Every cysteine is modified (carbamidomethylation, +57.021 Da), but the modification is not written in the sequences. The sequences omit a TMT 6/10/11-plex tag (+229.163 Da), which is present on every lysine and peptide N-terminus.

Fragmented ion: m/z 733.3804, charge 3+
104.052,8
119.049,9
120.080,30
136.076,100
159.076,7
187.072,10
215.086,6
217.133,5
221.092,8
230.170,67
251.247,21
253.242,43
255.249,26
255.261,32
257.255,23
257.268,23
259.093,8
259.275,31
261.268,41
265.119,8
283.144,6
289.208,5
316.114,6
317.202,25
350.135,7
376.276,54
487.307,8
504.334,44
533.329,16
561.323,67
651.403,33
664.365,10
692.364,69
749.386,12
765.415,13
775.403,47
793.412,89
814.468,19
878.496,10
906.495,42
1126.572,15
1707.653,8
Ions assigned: 376.28 y1 +K; 504.33 y2 +Q; 651.40 y3 +F; 814.47 y4 +Y; 317.20 b1 +S; 561.32 b3 +PF; 692.36 b4 +M; 793.41 b5 +T; 906.50 b6 +L; 1126.57 b8 +YG; 487.31 y2-NH3; 775.40 b5-H2O; 289.21 a1; 533.33 a3; 664.37 a4; 765.42 a5; 878.50 a6; 159.08 int(GE-CO); 187.07 int(GE); 221.09 int(YG); 259.09 int(EE); 316.11 int(GEE); 350.14 int(YGE); 104.05 imm(M); 120.08 imm(F); 136.08 imm(Y); 230.17 intact tag
Assignment: SPFMTLYGEEYFQK
Confidence: 99%
Calculated monoisotopic mass: 2197.1171 Da
Precursor mass error: +1.0 ppm
Matched intensity: 74%
Backbone bonds with an ion: 10 of 13
Residues whose order the peaks leave open: P2-F3, Y7-G8

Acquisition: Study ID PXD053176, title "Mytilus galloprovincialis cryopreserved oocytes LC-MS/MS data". Origin (species): Mytilus galloprovincialis. Experimental condition: material: oocytes; multiplexed conditions: seawater control, DMSO 1.5 M, ethylene glycol 1.5 M, each cryoprotectant with flash freezing or monitored slow freezing; fraction: 6. The proteins had been digested by trypsin. The instrument in this experiment was LTQ Orbitrap Elite.